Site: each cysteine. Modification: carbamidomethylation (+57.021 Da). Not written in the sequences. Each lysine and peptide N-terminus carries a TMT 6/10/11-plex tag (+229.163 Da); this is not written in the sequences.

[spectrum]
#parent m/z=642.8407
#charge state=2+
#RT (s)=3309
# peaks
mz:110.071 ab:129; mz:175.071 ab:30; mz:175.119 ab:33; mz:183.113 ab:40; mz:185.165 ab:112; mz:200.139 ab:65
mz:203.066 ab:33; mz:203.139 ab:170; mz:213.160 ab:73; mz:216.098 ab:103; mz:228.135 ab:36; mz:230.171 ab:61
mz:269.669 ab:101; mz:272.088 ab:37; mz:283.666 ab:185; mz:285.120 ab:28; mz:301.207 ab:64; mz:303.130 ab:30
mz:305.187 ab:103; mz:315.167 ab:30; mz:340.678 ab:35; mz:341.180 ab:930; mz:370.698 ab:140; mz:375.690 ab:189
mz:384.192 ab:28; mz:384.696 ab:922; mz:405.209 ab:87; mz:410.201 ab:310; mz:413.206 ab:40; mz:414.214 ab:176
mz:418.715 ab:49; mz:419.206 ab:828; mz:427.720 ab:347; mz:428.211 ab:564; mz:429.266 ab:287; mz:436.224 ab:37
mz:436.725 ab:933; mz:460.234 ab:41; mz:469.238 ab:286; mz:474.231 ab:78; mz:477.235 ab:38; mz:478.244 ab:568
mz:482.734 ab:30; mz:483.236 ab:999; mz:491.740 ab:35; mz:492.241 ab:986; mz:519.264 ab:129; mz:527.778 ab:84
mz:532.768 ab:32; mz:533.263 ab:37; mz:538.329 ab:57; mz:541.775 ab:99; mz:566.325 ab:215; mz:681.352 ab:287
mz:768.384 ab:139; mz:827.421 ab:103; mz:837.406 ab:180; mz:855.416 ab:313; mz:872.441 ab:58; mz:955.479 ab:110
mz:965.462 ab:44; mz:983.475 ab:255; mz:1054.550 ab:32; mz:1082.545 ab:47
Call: AQHDSSQVLA
Conf.: very high
Competing matches: none close
Mods: only the fixed ones
Elemental formula: C51[13C]4H90N15[15N]O19
Error: -0.3 ppm
Backbone bonds with an ion: 8 of 9
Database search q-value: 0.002
Measured neutral mass: 1283.667 Da
Peaks accounted for:
483.24 b_7-H2O++
492.24 b_7++
384.70 b_5++
419.21 b_6-H2O++
428.21 b_6++
855.42 b_6
681.35 b_4
429.27 b_2
983.48 b_7
566.33 b_3
375.69 b_5-H2O++
837.41 b_6-H2O
203.14 y_2
768.38 b_5
110.07 imm(H)
185.17 int(VL-CO)
955.48 a_7
216.10 int(SQ)
827.42 a_6
541.78 b_8++
213.16 int(VL)
200.14 int(QV-CO)
301.21 b_1
230.17 intact tag
538.33 a_3
1082.55 b_8
965.46 b_7-H2O
533.26 b_8-NH3++
228.14 int(QV)
203.07 int(DS)
1054.55 a_8
532.77 b_8-H2O++
175.07 int(SS)
303.13 int(SSQ)
315.17 int(SQV)
285.12 int(SSQ-H2O)

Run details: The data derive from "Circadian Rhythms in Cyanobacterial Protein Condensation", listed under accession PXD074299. Sample organism: Synechococcus elongatus PCC 7942 = FACHB-805. The sample: strain: PCC 7942; time: dawn; extract: soluble supernatant fraction. The digesting enzyme was trypsin. For these measurements the instrument was Orbitrap Fusion Lumos and fragmentation was done by HCD.